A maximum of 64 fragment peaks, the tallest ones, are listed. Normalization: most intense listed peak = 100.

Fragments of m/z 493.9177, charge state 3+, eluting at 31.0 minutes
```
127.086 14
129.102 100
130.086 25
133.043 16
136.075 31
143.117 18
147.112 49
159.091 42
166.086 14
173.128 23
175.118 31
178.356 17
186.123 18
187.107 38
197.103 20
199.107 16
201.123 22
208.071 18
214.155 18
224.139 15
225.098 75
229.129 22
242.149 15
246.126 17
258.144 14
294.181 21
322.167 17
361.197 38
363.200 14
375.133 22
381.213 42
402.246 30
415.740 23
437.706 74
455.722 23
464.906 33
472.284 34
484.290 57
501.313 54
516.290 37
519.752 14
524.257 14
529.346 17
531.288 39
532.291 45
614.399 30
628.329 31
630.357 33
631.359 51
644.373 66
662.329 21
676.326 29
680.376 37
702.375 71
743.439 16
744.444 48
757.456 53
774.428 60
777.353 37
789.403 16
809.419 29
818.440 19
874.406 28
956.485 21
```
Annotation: 147.11 (y1); 294.18 (y2); 381.21 (y3); 680.38 (y5); 809.42 (y6); 956.49 (y7); 628.33 (y10^2); 464.91 (y11^3); 225.10 (b2); 524.26 (b5); 129.10 (y1-H2O); 130.09 (y1-NH3); 363.20 (y3-H2O); 197.10 (a2); 159.09 (W immonium)
First choice: SHGNKFEWISFK (confidence 99%)
Modified residues: none
Bond coverage: 8 of 11
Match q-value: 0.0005
Measured neutral mass: 1478.731 Da
Residues whose order the peaks leave open: G3-K5, W8-I9

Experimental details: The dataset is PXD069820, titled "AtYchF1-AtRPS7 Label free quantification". Species of origin: Arabidopsis thaliana. Sample details: material: whole seedlings; time: 11 days old. Proteolytic enzyme: trypsin. Recorded with HCD fragmentation (instrument: Orbitrap Fusion Lumos).